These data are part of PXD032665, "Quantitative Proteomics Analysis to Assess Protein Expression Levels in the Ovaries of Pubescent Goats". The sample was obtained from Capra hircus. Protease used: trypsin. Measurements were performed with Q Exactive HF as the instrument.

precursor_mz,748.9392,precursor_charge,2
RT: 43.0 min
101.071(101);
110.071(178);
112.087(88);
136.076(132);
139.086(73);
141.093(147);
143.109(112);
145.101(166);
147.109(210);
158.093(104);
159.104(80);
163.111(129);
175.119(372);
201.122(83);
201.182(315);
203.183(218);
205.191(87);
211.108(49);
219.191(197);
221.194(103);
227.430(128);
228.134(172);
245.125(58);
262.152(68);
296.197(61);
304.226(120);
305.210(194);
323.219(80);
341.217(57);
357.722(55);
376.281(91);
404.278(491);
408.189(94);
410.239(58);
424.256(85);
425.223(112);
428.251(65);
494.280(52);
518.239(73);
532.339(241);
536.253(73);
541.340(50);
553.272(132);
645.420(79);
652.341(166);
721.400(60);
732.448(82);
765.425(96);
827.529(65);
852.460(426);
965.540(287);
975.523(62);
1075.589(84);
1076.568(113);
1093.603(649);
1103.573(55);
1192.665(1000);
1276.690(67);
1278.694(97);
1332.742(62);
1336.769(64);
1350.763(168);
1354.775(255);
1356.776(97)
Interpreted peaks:
y1 175.119
y2 262.152
y4 553.272
y5 652.341
y6 765.425
y7 852.460
y8 965.540
y9 1093.603
b1 404.278
b2 532.339
b3 645.420
b4 732.448
y1-NH3 158.093
y2-NH3 245.125
y3-NH3 408.189
y4-NH3 536.253
y9-H2O 1075.589
y9-NH3 1076.568
b5-H2O 827.529
a1 376.281
internal IS 201.122
internal VQ 228.134
internal LVQ 341.217
internal SLVQ 428.251
imm Q 101.071
imm R-NH3 112.087
imm Y 136.076
tag ion 305.210
Possible peptides:
#1 [iTRAQ8plex]-VQISLVQYSR 0.99
Error: -1.8 ppm
Explained intensity: 49%
Cleavages seen: 8 of 9
Taxon: Capra hircus